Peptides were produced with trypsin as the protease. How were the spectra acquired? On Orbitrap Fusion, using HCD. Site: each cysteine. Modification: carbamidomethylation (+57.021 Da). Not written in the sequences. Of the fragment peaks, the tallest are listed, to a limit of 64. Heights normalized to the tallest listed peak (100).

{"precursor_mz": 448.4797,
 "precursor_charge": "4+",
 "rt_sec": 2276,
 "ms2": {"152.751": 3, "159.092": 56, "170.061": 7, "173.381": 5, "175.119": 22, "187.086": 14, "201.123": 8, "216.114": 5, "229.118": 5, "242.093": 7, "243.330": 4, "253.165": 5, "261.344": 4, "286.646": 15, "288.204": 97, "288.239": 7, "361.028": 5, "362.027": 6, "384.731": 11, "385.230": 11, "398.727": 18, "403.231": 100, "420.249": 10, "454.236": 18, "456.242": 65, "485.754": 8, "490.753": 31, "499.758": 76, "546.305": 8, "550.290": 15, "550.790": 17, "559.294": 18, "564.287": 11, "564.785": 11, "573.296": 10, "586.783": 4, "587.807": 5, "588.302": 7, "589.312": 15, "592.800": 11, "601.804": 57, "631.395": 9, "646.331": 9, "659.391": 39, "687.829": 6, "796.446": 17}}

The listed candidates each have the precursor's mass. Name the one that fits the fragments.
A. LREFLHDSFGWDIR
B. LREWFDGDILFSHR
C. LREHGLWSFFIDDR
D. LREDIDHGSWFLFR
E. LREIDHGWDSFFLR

A. Matched b and y ions: 13 for A, 1 for B, 1 for C, 1 for D and 2 for E.

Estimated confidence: secure, 99%
Ions assigned: 159.09 Imm-W, 175.12 y1, 201.12 int DI-CO, 229.12 int DI, 253.17 b2-NH3, 286.65 y4-NH3 2+, 288.20 y2, 398.73 b6 2+, 403.23 y3, 456.24 b7 2+, 490.75 b8-H2O 2+, 499.76 b8 2+, 546.31 b4, 564.29 b9-H2O 2+, 564.79 b9-H2O 2+ M+1, 573.30 b9 2+, 589.31 y4, 592.80 b10-H2O 2+, 601.80 b10 2+, 631.40 a5, 646.33 y5, 659.39 b5, 687.83 y11-H2O 2+, 796.45 b6